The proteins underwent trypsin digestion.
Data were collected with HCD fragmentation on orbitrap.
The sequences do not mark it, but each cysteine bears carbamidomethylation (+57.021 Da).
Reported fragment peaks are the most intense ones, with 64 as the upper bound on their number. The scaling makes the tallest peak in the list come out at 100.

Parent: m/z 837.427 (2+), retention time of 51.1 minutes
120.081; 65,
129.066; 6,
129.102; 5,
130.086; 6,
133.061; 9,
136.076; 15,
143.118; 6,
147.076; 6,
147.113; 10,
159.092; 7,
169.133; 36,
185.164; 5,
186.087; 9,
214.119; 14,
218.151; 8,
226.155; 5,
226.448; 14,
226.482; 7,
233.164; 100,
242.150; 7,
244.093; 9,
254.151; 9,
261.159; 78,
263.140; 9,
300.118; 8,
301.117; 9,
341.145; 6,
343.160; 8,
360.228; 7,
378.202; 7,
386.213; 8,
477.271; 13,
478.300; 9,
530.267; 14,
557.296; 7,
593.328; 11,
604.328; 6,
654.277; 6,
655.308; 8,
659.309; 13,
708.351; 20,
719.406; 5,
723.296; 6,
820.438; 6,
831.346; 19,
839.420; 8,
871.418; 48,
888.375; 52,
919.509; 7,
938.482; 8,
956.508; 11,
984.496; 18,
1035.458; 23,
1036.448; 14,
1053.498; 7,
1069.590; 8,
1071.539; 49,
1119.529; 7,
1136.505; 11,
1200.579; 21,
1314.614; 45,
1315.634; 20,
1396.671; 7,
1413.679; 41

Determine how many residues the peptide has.
14 residues long.

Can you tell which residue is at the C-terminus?
Residue: lysine (K).

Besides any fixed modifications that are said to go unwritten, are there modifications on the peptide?
Negative.

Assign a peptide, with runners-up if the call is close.
FIVNESIYDDFLAK, high, 99%

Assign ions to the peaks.
120.081 = immonium F, 129.102 = y(1)-H2O, 130.086 = y(1)-NH3, 136.076 = immonium Y, 147.113 = y(1), 214.119 = internal VN, 218.151 = y(2), 233.164 = a(2), 244.093 = internal NE, 261.159 = b(2), 343.160 = internal VNE, 360.228 = b(3), 478.300 = y(4), 593.328 = y(5), 708.351 = y(6), 871.418 = y(7), 984.496 = y(8), 1071.539 = y(9), 1200.579 = y(10), 1314.614 = y(11), 1396.671 = y(12)-NH3, 1413.679 = y(12)

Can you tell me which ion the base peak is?
The ion observed at m/z 233.164 is a(2). It represents the first 2 residues (FI), charge 1+, minus CO.

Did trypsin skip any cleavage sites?
Count: 0.